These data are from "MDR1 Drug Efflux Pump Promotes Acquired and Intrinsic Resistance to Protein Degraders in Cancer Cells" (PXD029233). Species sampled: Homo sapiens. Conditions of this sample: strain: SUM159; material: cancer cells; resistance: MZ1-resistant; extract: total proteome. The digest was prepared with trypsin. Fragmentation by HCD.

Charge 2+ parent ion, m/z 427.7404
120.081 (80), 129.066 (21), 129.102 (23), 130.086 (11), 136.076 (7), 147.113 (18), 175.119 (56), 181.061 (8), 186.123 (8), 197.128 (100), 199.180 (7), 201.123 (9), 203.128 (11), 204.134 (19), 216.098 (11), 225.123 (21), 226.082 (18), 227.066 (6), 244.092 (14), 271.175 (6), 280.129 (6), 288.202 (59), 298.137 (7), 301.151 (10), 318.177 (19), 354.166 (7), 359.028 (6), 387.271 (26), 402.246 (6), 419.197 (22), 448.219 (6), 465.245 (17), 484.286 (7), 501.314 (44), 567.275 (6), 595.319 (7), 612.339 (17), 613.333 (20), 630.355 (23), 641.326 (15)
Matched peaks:
175.119	y1 +R
288.202	y2 +L
387.271	y3 +V
501.314	y4 +N
630.355	y5 +E
225.123	b2 +[Gln->pyro-Glu]-QI
354.166	b3 +E
567.275	b5 +NV
271.175	y2-NH3
484.286	y4-NH3
613.333	y5-NH3
197.128	a2
216.098	internal EN-CO
226.082	internal EN-H2O
244.092	internal EN
Candidates:
* [Gln->pyro-Glu]-QIENVLR 99%
Modifications: cyclisation to pyroglutamate on the N-terminus | Elemental formula: C37H63N11O12 | Explained intensity: 53% | Cleavages seen: 5 of 6 | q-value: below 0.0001 | Protein: Eukaryotic translation initiation factor 2 subunit 2 (EIF2S2, P20042) | Observed mass: 853.466 Da